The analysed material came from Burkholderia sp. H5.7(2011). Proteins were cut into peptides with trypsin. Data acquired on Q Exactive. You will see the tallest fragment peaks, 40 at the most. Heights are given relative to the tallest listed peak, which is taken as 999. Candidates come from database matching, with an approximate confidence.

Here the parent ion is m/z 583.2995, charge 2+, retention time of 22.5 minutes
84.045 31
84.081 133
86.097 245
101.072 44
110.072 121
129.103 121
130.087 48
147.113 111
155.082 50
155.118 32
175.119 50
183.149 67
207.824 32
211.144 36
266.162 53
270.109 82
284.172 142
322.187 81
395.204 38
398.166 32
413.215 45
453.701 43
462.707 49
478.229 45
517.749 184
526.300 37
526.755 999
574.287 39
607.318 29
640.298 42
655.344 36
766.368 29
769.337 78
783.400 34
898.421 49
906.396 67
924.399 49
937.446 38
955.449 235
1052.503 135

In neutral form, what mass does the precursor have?
That works out to 1164.584 Da: (m/z − 1.00728) × 2.

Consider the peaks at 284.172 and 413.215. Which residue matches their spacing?
A gap of 129.043 fits glutamate (E), residue mass 129.043.

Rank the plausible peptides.
IPGDQEIEHK, probability 0.99

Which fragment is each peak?
mz,ion
84.045,imm. E-H2O
84.081,imm. K-NH3
86.097,imm. L/I
101.072,imm. Q
110.072,imm. H
129.103,y1-H2O
130.087,y1-NH3
147.113,y1
155.082,int. PG
183.149,a2
211.144,b2
266.162,y2-H2O
270.109,int. PGD
284.172,y2
395.204,y3-H2O
398.166,int. PGDQ
413.215,y3
478.229,y8++
517.749,y9-H2O++
526.300,y4
526.755,y9++
574.287,precursor-H2O++
640.298,b6
655.344,y5
766.368,y6-NH3
783.400,y6
898.421,y7
937.446,y8-H2O
955.449,y8
1052.503,y9

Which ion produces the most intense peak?
mz=526.755; ion=y9++; description=the last 9 residues (PGDQEIEHK), charge 2+

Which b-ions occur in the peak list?
b2 and b6.

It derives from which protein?
Pyruvate dehydrogenase E1 component (aceE, A0ABD4EAK7, Burkholderia ubonensis), residues 80 to 89 (shared; other genes: 1).